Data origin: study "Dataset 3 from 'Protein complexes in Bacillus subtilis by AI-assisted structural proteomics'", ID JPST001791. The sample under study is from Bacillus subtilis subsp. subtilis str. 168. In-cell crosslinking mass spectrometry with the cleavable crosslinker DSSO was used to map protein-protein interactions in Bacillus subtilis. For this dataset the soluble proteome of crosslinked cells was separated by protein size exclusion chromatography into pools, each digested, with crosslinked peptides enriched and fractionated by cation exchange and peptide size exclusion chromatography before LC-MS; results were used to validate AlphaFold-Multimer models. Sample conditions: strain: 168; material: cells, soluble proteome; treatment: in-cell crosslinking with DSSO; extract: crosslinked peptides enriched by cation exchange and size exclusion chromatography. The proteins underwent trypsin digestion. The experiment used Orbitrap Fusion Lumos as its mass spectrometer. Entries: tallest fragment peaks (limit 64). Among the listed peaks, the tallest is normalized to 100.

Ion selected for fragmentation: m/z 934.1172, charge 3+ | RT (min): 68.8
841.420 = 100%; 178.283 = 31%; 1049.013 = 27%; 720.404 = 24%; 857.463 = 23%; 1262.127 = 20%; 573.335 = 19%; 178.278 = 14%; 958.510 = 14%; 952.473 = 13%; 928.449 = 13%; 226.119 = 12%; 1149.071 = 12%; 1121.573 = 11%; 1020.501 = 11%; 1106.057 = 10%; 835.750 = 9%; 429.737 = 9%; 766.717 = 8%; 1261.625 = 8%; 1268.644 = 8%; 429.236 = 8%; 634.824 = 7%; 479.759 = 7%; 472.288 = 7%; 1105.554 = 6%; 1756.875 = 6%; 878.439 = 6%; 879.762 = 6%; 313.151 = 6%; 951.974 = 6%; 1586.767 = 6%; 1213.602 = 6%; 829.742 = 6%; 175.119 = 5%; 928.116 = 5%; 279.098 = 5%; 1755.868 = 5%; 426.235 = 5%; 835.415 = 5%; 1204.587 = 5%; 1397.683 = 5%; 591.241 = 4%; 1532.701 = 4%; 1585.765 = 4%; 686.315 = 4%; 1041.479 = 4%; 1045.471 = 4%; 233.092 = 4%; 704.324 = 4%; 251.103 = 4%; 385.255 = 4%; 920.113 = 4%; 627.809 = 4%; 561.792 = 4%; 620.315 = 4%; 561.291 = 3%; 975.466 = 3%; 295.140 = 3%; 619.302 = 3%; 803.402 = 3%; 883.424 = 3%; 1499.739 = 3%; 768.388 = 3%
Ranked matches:
  YDPQSLGHFGLSTEFYTHFTSPIR, very high, 99%
Chemical formula: C130H182N32O38 | Precursor mass error: +0.2 ppm | Intensity explained: 80% | Bonds covered: 19 of 23 | Taxon: Bacillus subtilis | Measured neutral mass: 2799.330 Da
Fragment matches: y14-NH3++ = 841.420; y18++ = 1049.013; y6 = 720.404; y7 = 857.463; y22++ iso1 = 1262.127; y5 = 573.335; y8 = 958.510; y16++ iso1 = 952.473; precursor-NH3+++ = 928.449; internal PQ = 226.119; y20++ = 1149.071; y9 = 1121.573; y17++ = 1020.501; y19++ iso1 = 1106.057; y22++ = 1261.625; y10 = 1268.644; y7++ = 429.236; y10++ = 634.824; y8++ = 479.759; y4 = 472.288; y19++ = 1105.554; y15 iso1 = 1756.875; y15++ = 878.439; y23+++ = 879.762; internal PQS = 313.151; y16++ = 951.974; y13 iso1 = 1586.767; y1 = 175.119; precursor-H2O+++ = 928.116; b2 = 279.098; y15 = 1755.868; internal PQSL = 426.235; y21-NH3++ = 1204.587; y11 = 1397.683; b5 = 591.241; b14 = 1532.701; y13 = 1585.765; b6-H2O = 686.315; b9 = 1045.471; b6 = 704.324; a2 = 251.103; y3 = 385.255; y9++ iso1 = 561.792; internal PQSLGH = 620.315; y9++ = 561.291; internal PQS-H2O = 295.140